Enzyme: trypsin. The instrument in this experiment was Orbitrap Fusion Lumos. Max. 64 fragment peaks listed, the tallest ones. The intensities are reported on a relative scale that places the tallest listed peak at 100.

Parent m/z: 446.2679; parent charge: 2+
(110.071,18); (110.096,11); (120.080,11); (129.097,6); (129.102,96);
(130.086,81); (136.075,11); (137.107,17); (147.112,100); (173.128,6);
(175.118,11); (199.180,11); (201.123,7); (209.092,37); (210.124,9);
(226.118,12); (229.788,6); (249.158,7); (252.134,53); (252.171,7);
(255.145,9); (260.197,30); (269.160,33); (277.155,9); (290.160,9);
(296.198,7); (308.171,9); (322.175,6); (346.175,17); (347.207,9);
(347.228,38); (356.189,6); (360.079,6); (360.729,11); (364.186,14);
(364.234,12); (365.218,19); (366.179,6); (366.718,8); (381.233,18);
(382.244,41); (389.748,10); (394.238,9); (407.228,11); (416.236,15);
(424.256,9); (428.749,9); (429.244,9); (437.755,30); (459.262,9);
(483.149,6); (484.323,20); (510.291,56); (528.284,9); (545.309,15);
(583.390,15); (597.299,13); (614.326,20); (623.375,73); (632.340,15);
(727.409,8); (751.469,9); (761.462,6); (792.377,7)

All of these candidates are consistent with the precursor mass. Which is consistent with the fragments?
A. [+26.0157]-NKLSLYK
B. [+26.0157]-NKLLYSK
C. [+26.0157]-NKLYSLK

C: [+26.0157]-NKLYSLK. Match counts for b and y ions: 6 for A, 6 for B and 10 for C.

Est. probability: 85%
Peaks accounted for:
147.112  y1
260.197  y2
347.228  y3
510.291  y4
623.375  y5
751.469  y6
269.160  b2
382.244  b3
545.309  b4
632.340  b5
129.102  y1-H2O
130.086  y1-NH3
252.134  b2-NH3
364.234  b3-H2O
365.218  b3-NH3
528.284  b4-NH3
614.326  b5-H2O
727.409  b6-H2O
437.755  parent-NH3++
173.128  internal-SL-CO
201.123  internal-SL
249.158  internal-LY-CO
277.155  internal-LY
346.175  internal-LYS-H2O
364.186  internal-LYS
136.075  imm(Y)